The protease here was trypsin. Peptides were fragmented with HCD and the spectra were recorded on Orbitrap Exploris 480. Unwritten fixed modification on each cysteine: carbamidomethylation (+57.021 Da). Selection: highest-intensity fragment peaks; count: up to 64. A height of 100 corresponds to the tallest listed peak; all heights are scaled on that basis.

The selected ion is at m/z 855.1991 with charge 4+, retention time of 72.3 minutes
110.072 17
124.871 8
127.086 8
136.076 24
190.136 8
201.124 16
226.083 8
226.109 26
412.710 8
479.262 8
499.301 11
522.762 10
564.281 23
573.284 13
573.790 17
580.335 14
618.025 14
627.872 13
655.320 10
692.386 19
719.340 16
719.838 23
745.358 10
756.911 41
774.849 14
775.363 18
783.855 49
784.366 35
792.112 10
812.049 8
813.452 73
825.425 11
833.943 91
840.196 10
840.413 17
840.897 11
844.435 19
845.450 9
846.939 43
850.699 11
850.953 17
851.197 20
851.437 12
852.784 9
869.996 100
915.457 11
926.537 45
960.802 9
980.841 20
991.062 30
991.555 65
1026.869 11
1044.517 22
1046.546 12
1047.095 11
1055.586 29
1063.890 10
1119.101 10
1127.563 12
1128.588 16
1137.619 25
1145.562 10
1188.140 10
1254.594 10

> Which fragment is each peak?
- 499.301: y9 2+
- 627.872: y11 2+ +KE
- 692.386: y12 2+ +E
- 756.911: y13 2+ +E
- 813.452: y14 2+ +L
- 869.996: y15 2+ +L
- 580.335: y15 3+
- 926.537: y16 2+ +I
- 618.025: y16 3+
- 991.062: y17 2+ +E
- 1055.586: y18 2+ +E
- 1063.890: y27 3+
- 479.262: b4
- 745.358: b6 +HE
- 844.435: b7 +V
- 915.457: b8 +A
- 1044.517: b9 +E
- 522.762: b9 2+
- 1145.562: b10 +T
- 573.284: b10 2+
- 719.340: b12 2+ +YE
- 783.855: b13 2+ +E
- 840.413: b14 2+ +I
- 1128.588: y19-NH3 2+
- 1127.563: b10-H2O
- 564.281: b10-H2O 2+
- 774.849: b13-H2O 2+
- 201.124: a2
- 850.699: parent-H2O 4+
- 850.953: parent-NH3 4+
- 110.072: immonium H
- 136.076: immonium Y
- 573.790: b10 2+ isotope
- 719.838: b12 2+ isotope
- 851.197: parent-NH3 4+ isotope
- 991.555: y17 2+ isotope

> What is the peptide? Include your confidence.
* EVIHHEVAETYEEILLEEKEQRVPAAISR: 99%

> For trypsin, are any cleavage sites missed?
After K19 and R22; 2 in total.

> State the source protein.
Titin (TTN, A0ABM5EUM0, Pogona vitticeps), residues 11525 to 11553.

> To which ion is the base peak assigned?
The peak at m/z 869.996 belongs to y15 2+, i.e. the last 15 residues (LLEEKEQRVPAAISR), charge 2+.